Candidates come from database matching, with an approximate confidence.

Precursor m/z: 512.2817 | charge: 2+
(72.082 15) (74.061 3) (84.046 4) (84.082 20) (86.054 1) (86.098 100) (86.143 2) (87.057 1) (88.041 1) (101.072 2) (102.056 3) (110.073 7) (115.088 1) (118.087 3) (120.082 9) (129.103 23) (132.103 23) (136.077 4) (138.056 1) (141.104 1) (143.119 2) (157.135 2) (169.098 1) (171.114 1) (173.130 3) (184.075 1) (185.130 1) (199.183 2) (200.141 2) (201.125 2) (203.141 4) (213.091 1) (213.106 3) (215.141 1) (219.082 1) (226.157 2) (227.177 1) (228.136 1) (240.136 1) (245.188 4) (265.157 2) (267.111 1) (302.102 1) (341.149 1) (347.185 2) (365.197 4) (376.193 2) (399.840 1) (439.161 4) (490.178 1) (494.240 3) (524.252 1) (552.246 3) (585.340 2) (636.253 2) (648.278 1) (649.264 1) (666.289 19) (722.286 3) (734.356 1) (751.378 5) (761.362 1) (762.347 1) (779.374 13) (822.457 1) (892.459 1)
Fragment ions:
132.10  y1
245.19  y2
228.14  b2
365.20  b3
494.24  b4
666.29  b6
779.37  b7
892.46  b8
227.18  y2-H2O
347.19  b3-H2O
648.28  b6-H2O
649.26  b6-NH3
761.36  b7-H2O
762.35  b7-NH3
87.06  a1
200.14  a2
751.38  a7
267.11  HE internal
302.10  EGD internal
439.16  HEGD internal
84.05  imm(E-H2O)
86.10  imm(L/I)
88.04  imm(D)
102.06  imm(E)
110.07  imm(H)
Top candidate: NLHEGDIIL, probability 0.99
Mods: none | Elemental formula: C45H74N12O15 | Calculated monoisotopic mass: 1022.5397 Da | Intensity explained: 60% | Protein match: Tight junction protein 2 (TJP2, Q9UDY2) | Taxon: Homo sapiens | Measured neutral mass: 1022.549 Da | Residues whose order the peaks leave open: N1-L2, G5-D6

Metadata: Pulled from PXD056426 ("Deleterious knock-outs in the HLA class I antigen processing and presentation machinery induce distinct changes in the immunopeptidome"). The specimen is from Homo sapiens. Conditions of this sample: strain: HAP1; material: cultured cells; extract: HLA class I immunopeptides (W6/32 immunoprecipitation). Protease treatment was omitted before the peptides were measured. The instrument was Q Exactive HF, and the fragmentation method was HCD.